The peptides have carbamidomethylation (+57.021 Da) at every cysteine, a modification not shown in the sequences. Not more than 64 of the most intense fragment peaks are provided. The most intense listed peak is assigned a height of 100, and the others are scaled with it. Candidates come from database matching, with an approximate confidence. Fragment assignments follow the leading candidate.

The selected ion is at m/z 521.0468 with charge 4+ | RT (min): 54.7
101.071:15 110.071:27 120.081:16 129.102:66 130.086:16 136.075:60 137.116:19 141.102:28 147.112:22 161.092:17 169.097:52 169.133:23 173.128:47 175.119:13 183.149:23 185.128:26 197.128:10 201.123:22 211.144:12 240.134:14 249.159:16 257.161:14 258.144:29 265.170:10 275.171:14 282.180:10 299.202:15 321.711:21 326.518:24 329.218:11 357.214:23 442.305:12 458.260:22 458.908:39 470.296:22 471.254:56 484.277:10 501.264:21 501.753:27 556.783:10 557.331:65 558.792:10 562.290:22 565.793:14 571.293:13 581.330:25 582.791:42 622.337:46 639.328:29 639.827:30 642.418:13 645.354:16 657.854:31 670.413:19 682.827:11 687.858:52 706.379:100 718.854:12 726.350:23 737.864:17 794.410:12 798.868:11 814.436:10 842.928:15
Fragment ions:
147.112: y1 +K
275.171: y2 +Q
645.354: y5 +EQI
565.793: y9 2+
622.337: y10 2+ +L
657.854: y11 2+ +A
706.379: y12 2+ +P
471.254: y12 3+
201.123: b2 +TV
329.218: b3 +K
458.260: b4 +E
557.331: b5 +V
670.413: b6 +L
129.102: y1-H2O
130.086: y1-NH3
257.161: y2-H2O
258.144: y2-NH3
556.783: y9-H2O 2+
173.128: a2
642.418: a6
282.180: int LPA
357.214: int VKE
470.296: int KEVL
101.071: imm Q
Putative peptide: TVKEVLPALENNKEQIQK
Confidence: 99%
Chemical formula: C91H157N25O30
Calculated mass: 2080.1528 Da
Mass error: +2.5 ppm
From protein: Prefoldin subunit 2 (PFDN2, Q9UHV9)
Location: 82-99
Neutral mass: 2080.158 Da
Residues whose order the peaks leave open: T1-V2, E10-K13, E14-I16

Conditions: The sample under study is from Homo sapiens. The sample: material: UPS1 protein standard spike-in; dose: 600 fmol UPS1; method: Q Exactive shotgun LC-MS/MS. Protease used: trypsin. Fragmentation by HCD.